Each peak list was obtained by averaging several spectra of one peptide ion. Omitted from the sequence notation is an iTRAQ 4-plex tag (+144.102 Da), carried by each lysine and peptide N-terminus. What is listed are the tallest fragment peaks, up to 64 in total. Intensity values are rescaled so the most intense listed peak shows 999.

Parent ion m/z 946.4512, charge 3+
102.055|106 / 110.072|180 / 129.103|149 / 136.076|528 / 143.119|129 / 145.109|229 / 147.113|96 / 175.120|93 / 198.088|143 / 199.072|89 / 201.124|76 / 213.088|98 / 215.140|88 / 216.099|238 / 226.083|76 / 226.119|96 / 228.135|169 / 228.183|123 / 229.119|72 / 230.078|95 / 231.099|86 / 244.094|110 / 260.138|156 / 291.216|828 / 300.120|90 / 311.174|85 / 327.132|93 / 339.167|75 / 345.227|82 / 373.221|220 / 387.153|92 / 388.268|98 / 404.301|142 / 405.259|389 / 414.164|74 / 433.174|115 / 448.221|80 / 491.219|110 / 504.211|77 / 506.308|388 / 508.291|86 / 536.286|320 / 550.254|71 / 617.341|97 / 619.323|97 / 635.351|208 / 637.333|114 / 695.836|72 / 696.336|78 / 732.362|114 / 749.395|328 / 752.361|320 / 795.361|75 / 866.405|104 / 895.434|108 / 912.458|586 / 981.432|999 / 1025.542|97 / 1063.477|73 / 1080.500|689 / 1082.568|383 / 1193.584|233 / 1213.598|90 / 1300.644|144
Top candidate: DIYTDNDVINTESMGIYNETNK
Posterior probability: 99%
Modified residues: only the fixed ones; Formula: C115[13C]6H189N29[15N]2O45S; Share of listed intensity explained: 78%; Backbone bonds with an ion: 19 of 21; Order taken from the database: N10-E12
Assigned peaks:
102.055|106 imm. E / 110.072|180 ? / 129.103|149 ? / 136.076|528 imm. Y / 143.119|129 ? / 145.109|229 intact tag / 147.113|96 ? / 175.120|93 ? / 198.088|143 internal NT-H2O / 199.072|89 ? / 201.124|76 ? / 213.088|98 internal TE-H2O / 215.140|88 ? / 216.099|238 internal NT / 226.083|76 internal NE-H2O / 226.119|96 ? / 228.135|169 internal IN / 228.183|123 ? / 229.119|72 ? / 230.078|95 internal DN / 231.099|86 internal TE / 244.094|110 internal NE / 260.138|156 b1+ / 291.216|828 y1+ / 300.120|90 ? / 311.174|85 ? / 327.132|93 ? / 339.167|75 ? / 345.227|82 a2+ / 373.221|220 b2+ / 387.153|92 ? / 388.268|98 ? / 404.301|142 ? / 405.259|389 y2+ / 414.164|74 ? / 433.174|115 ? / 448.221|80 y6-NH3++ / 491.219|110 ? / 504.211|77 ? / 506.308|388 y3+ / 508.291|86 a3+ / 536.286|320 b3+ / 550.254|71 ? / 617.341|97 y4-H2O+ / 619.323|97 b4-H2O+ / 635.351|208 y4+ / 637.333|114 b4+ / 695.836|72 ? / 696.336|78 ? / 732.362|114 y5-NH3+ / 749.395|328 y5+ / 752.361|320 b5+ / 795.361|75 ? / 866.405|104 b6+ / 895.434|108 y6-NH3+ / 912.458|586 y6+ / 981.432|999 b7+ / 1025.542|97 y7+ / 1063.477|73 b8-NH3+ / 1080.500|689 b8+ / 1082.568|383 y8+ / 1193.584|233 b9+ / 1213.598|90 y9+ / 1300.644|144 y10+

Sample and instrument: The sample comes from Plasmodium falciparum. Fragmentation type: HCD.